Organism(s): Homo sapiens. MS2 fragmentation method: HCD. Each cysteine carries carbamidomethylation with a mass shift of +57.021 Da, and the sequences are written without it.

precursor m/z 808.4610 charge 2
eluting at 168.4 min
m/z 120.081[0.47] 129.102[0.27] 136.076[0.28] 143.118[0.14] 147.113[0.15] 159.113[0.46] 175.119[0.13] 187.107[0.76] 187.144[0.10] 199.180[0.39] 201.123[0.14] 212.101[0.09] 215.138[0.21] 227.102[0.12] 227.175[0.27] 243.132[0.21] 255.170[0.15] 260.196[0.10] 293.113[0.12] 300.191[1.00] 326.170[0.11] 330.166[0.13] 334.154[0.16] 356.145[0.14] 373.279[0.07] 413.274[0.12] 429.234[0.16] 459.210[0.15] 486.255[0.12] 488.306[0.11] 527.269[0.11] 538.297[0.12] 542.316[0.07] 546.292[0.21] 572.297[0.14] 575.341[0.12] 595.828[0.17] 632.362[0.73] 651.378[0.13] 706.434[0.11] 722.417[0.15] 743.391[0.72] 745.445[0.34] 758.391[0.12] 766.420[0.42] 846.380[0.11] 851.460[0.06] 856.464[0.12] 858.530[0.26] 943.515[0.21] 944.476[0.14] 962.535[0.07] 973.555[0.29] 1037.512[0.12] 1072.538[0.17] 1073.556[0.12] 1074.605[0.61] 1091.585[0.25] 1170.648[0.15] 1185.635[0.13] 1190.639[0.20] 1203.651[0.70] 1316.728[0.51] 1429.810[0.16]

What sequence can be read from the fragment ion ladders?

The precursor sits at m/z 808.4610 with charge 2+, so the neutral mass is 1614.907 Da.

Series: y; read from: C-terminus; start: water plus a proton (19.018):
y1 147.113: +128.095 = K
y2 260.196: +113.083 = L/I
y3 373.279: +113.083 = L/I
y4 488.306: +115.027 = D
y5 575.341: +87.035 = S
y6 632.362: +57.021 = G
y7 745.445: +113.083 = L/I
y8 858.530: +113.085 = L/I
y9 973.555: +115.025 = D
y10 1074.605: +101.050 = T
y11 1203.651: +129.046 = E
y12 1316.728: +113.077 = L/I
y13 1429.810: +113.082 = L/I
Remaining mass between the last y ion and MH+: 186.10 = a gap that may be S + V (this step gives no order)

b ions, from the N-terminus, starting at a proton (1.007):
b2 187.107: +186.100 = a gap that may be S + V (this step gives no order)
b3 300.191: +113.084 = L/I
b4 413.274: +113.083 = L/I
b5 542.316: +129.042 = E
b7 758.391: +216.075 = a gap that may be D + T, or E + S (this step gives no order)

These steps get as far as [186.100 Da]LLETDLLGSDLLK, leaving the gaps open. L is written for L/I.

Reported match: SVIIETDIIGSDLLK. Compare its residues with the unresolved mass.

SV accounts for the 186.100 gap (calc. 186.100).
The peptide's calculated mass is 1614.908 Da.

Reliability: 99%
Peak identities:
129.102  y1-18
147.113  y1
159.113  a2
187.107  b2
199.180  int. II-28
215.138  int. IE-28
227.175  int. II
243.132  int. IE
260.196  y2
300.191  b3
330.166  int. TDI
373.279  y3
413.274  b4
429.234  int. SDLL
459.210  int. IETD
488.306  y4
542.316  b5
575.341  y5
632.362  y6
745.445  y7
758.391  b7
858.530  y8
973.555  y9
1074.605  y10
1185.635  y11-18
1203.651  y11
1316.728  y12
1429.810  y13